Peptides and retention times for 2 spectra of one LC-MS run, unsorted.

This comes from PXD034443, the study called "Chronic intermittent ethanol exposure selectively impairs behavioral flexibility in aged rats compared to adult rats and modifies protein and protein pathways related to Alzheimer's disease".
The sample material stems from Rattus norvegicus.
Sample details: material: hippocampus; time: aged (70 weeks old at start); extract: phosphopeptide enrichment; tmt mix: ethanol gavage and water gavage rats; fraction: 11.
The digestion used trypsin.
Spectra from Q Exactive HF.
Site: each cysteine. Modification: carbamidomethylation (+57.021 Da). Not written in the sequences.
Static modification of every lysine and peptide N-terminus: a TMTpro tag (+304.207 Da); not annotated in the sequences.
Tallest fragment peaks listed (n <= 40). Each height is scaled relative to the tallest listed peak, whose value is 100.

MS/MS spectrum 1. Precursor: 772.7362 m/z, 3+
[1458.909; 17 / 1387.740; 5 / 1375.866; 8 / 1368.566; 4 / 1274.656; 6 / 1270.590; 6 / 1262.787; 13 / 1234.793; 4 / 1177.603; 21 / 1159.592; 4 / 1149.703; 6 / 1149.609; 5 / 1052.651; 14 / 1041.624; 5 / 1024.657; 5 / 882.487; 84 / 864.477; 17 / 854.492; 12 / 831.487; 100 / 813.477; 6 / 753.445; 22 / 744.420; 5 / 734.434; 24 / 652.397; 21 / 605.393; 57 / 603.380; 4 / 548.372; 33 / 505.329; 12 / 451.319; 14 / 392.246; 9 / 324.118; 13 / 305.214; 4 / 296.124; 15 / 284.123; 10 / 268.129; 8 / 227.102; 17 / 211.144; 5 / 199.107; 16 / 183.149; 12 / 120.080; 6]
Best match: SLFTEPS[Phospho]EPLPEGPK [0.99]
Peak identities:
* 120.08 = Imm-F
* 183.15 = internal PL-CO
* 199.11 = internal EP-CO
* 211.14 = internal PL
* 227.10 = internal EP
* 284.12 = internal PEG
* 305.21 = intact tag
* 392.25 = b1
* 451.32 = y1
* 505.33 = b2
* 548.37 = y2
* 605.39 = y3
* 652.40 = b3
* 734.43 = y4
* 753.45 = b4
* 813.48 = y5-H2O
* 831.49 = y5
* 854.49 = a5
* 864.48 = b5-H2O
* 882.49 = b5
* 1041.62 = y7
* 1177.60 = b8-H3PO4
* 1274.66 = b9-H3PO4
* 1387.74 = b10-H3PO4
Elution time: 106.4 minutes

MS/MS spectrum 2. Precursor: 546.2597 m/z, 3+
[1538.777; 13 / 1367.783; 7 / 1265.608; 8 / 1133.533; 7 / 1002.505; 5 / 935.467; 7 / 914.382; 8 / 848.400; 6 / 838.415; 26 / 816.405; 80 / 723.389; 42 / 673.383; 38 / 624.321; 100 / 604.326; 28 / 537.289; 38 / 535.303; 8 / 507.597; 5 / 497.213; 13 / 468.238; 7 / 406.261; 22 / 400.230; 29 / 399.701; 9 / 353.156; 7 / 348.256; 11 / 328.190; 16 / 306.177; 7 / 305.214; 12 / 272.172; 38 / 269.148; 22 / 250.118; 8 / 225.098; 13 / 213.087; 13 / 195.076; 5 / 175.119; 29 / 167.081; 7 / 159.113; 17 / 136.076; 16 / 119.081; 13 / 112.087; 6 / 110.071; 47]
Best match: TES[Phospho]PDVSHQPR [0.99]
Peak identities:
* 110.07 = Imm-H
* 112.09 = Imm-R-NH3
* 175.12 = y1
* 213.09 = internal PD
* 225.10 = internal SH
* 269.15 = y4++
* 272.17 = y2
* 305.21 = intact tag
* 353.16 = internal SHQ
* 400.23 = y3
* 406.26 = b1
* 468.24 = y8++
* 535.30 = b2
* 537.29 = y4
* 604.33 = b3-H3PO4
* 624.32 = y5
* 723.39 = y6
* 816.41 = b5-H3PO4
* 838.42 = y7
* 914.38 = b5
* 935.47 = y8
* 1002.51 = b7-H3PO4
* 1133.53 = y10-H3PO4
Elution time: 30.5 minutes